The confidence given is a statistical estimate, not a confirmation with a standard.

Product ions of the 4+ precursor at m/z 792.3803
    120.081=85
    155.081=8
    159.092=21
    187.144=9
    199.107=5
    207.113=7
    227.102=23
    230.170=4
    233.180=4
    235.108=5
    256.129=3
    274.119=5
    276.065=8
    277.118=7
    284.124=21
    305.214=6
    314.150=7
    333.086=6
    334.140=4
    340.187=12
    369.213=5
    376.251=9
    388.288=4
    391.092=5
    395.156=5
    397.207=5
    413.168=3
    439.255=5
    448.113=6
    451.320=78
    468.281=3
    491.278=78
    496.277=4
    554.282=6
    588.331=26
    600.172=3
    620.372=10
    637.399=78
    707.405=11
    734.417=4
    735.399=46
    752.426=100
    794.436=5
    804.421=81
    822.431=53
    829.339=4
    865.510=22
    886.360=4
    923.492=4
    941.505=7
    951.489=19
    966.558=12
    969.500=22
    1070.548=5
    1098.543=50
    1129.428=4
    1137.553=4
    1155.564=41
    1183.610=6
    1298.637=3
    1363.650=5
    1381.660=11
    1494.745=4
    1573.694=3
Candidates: {"[+304.2071]-ADPFSFEGPEIVDC[+57.0215]DGC[+57.0215]TIDWK[+304.2071]": "almost certain"}
Modified residues: a TMTpro tag on the N-terminus, carbamidomethylation on C14, carbamidomethylation on C17 and a TMTpro tag on K22; Precursor error: +0.0 ppm; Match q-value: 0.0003; Species: Rattus norvegicus; Neutral mass: 3165.492 Da; Order not shown by the fragments: P9-E10, D13-C14, G16-C17
Marked peaks: 120.08 = immonium F | 155.08 = GP internal | 159.09 = immonium W | 199.11 = PE-CO internal | 207.11 = FS-CO internal | 227.10 = PE internal | 235.11 = FS internal | 276.07 = DC[+57.0215] internal | 277.12 = FE internal | 284.12 = EGP internal | 305.21 = intact tag | 333.09 = C[+57.0215]DG internal | 334.14 = FEG internal | 340.19 = PEI internal | 376.25 = b1 | 391.09 = DC[+57.0215]D internal | 397.21 = GPEI internal | 413.17 = EGPE internal | 439.26 = PEIV internal | 448.11 = DC[+57.0215]DG internal | 451.32 = y1 | 491.28 = b2 | 554.28 = PEIVD internal | 588.33 = b3 | 620.37 = y2-NH3 | 637.40 = y2 | 707.41 = a4 | 734.42 = y3-H2O | 735.40 = b4 | 752.43 = y3 | 794.44 = a5 | 804.42 = b5-H2O | 822.43 = b5 | 865.51 = y4 | 941.51 = a6 | 951.49 = b6-H2O | 966.56 = y5 | 969.50 = b6 | 1070.55 = a7 | 1098.54 = b7 | 1137.55 = b8-H2O | 1155.56 = b8 | 1183.61 = y7 | 1298.64 = y8 | 1363.65 = b10-H2O | 1381.66 = b10 | 1494.75 = b11 | 1573.69 = y10

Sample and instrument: The sample under study is from Rattus norvegicus. Conditions of this sample: material: hippocampus; time: aged (70 weeks old at start); tmt mix: ethanol gavage and water gavage rats; fraction: 18. Digest: trypsin. The experiment used Q Exactive HF as its mass spectrometer.